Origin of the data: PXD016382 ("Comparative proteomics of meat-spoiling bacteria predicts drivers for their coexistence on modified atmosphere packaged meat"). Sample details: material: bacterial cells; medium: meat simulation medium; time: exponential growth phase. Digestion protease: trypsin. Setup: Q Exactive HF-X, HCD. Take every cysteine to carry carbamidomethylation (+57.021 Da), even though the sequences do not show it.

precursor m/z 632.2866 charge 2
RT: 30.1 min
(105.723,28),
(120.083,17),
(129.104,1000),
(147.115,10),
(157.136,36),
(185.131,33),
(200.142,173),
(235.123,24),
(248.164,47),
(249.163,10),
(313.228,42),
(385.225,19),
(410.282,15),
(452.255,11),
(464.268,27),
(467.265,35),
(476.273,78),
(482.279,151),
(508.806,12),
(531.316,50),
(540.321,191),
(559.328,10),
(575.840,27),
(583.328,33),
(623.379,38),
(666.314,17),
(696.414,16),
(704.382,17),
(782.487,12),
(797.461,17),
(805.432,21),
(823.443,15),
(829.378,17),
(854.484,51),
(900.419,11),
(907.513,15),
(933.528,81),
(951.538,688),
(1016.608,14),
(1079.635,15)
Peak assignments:
y6: 666.31
y7: 829.38
y8: 900.42
Imm-F: 120.08
Interpretation: FSEAYSSTSER
Estimated confidence: 0.90
Not ruled out: none
Precursor error: +13.6 ppm; Bonds covered: 3 of 10; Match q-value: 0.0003; Protein: Histidine phosphatase family protein (RAK27_09675, A0AAW9K9I2); Species: Carnobacterium maltaromaticum